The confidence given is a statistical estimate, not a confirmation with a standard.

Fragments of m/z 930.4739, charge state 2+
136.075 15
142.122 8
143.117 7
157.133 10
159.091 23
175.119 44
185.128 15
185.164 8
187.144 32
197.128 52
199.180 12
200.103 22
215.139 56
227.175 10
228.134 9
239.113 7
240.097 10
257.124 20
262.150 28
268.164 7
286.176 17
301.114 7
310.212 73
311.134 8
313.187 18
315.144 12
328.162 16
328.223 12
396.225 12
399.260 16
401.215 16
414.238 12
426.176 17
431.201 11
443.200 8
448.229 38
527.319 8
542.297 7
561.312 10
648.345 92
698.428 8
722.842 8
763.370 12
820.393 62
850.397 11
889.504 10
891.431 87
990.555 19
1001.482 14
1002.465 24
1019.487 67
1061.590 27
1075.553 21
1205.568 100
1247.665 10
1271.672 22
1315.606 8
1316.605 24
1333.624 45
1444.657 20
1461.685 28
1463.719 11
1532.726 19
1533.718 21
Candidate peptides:
1. ITLAQQWQAGDSIWSR - 99%
Calculated mass: 1858.9326 Da
Bond coverage: 14 of 15
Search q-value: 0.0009
Order not fixed by the main ion series: I1-T2
Peak labels: 157.133 int LA-CO; 159.091 imm W; 175.119 y1; 185.128 int LA; 187.144 a2; 197.128 b2-H2O; 200.103 int AQ; 215.139 b2; 257.124 int QQ; 262.150 y2; 268.164 int TLA-H2O; 286.176 int TLA; 310.212 b3-H2O; 313.187 int LAQ; 315.144 int QW; 328.162 int AQQ; 328.223 b3; 399.260 b4; 431.201 y3-NH3; 443.200 int QQW; 448.229 y3; 527.319 b5; 561.312 y4; 648.345 y5; 763.370 y6; 820.393 y7; 891.431 y8; 1001.482 y9-H2O; 1002.465 y9-NH3; 1019.487 y9; 1205.568 y10; 1315.606 y11-H2O; 1316.605 y11-NH3; 1333.624 y11; 1444.657 y12-NH3; 1461.685 y12; 1532.726 y13; 1533.718 y13 iso1

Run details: The sample: organism: human gut metagenome; material: feces. Enzyme: trypsin. Mass spectrometer: Q Exactive HF.